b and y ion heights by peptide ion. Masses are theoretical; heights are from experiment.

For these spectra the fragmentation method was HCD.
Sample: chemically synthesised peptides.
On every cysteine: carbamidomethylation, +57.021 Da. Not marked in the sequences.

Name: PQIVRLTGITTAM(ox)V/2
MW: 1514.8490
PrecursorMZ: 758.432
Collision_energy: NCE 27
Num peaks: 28
226.119 28 b2
265.122 100 y2
336.159 35 y3
339.203 13 b3
433.266 2 b8^2+
437.206 16 y4
438.271 4 b4
489.808 7 b9^2+
538.254 31 y5
540.332 14 b10^2+
590.856 18 b11^2+
594.372 8 b5
626.375 34 b12^2+
651.338 3 y6
699.892 44 b13^2+
707.456 10 b6
708.360 4 y7
808.504 19 b7
865.525 7 b8
978.609 60 b9
1078.593 5 y10
1079.657 24 b10
1177.661 7 y11
1180.705 18 b11
1251.742 44 b12
1290.745 10 y12
1398.777 1 b13
1418.804 1 y13

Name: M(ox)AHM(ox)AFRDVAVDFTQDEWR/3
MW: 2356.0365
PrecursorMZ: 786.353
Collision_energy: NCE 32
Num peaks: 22
175.119 29 y1
219.080 9 b2
356.139 37 b3
361.198 62 y2
490.241 51 y3
491.225 6 y7^2+
496.707 29 b8^2+
546.242 32 b9^2+
581.760 28 b10^2+
605.268 22 y4
688.808 19 b12^2+
733.326 41 y5
818.889 7 y13^2+
834.374 55 y6
927.942 56 y15^2+
981.442 83 y7
1001.460 30 y16^2+
1069.989 8 y17^2+
1096.469 100 y8
1105.508 6 y18^2+
1195.538 30 y9
1266.575 12 y10

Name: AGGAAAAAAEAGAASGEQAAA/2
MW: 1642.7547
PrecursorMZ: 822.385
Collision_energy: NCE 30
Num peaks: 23
129.066 5 b2
161.092 13 y2
186.087 10 b3
232.129 10 y3
257.124 31 b4
328.162 52 b5
360.188 10 y4
399.199 86 b6
470.236 100 b7
541.273 85 b8
612.310 54 b9
633.284 6 y7
704.321 10 y8
741.353 56 b10
812.390 40 b11
832.380 12 y10
869.411 30 b12
903.417 13 y11
940.448 42 b13
1011.485 38 b14
1098.517 16 b15
1155.539 7 b16
1284.582 15 b17

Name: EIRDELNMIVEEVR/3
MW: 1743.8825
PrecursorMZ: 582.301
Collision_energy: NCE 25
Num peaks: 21
175.119 2 y1
274.187 5 y2
316.174 8 y5^2+
372.716 4 y6^2+
403.230 7 y3
435.719 11 b7^2+
438.236 2 y7^2+
501.240 19 b8^2+
514.262 2 b4
532.273 33 y4
557.782 5 b9^2+
607.316 1 b10^2+
631.341 100 y5
643.305 3 b5
744.425 24 y6
756.389 7 b6
870.432 27 b7
875.466 6 y7
989.508 2 y8
1001.472 33 b8
1114.556 6 b9

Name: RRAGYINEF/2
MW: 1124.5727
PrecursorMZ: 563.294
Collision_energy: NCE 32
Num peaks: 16
166.086 25 y1
221.138 1 b4^2+
295.129 5 y2
302.669 7 b5^2+
313.210 4 b2
359.211 11 b6^2+
384.247 2 b3
409.172 6 y3
416.233 33 b7^2+
480.754 100 b8^2+
522.256 2 y4
604.331 4 b5
717.415 7 b6
831.458 8 b7
960.501 2 b8
969.479 4 y8

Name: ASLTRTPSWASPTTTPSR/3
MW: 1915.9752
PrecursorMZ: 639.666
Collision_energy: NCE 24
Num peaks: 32
159.076 5 b2
175.119 1 y1
359.204 9 y3
380.203 83 y7^2+
407.725 1 b8^2+
423.719 29 y8^2+
459.238 1 y9^2+
460.251 9 y4
500.764 16 b9^2+
529.309 2 b5
536.283 32 b10^2+
552.278 2 y10^2+
561.299 16 y5
579.799 35 b11^2+
628.325 10 b12^2+
630.357 5 b6
644.320 3 y12^2+
662.347 16 y6
678.849 1 b13^2+
694.844 1 y13^2+
729.373 2 b14^2+
759.400 100 y7
772.894 2 y14^2+
814.442 11 b8
823.418 8 y15^2+
828.423 4 b16^2+
846.432 34 y8
879.960 7 y16^2+
917.469 10 y9
1000.521 13 b9
1071.558 22 b10
1158.590 30 b11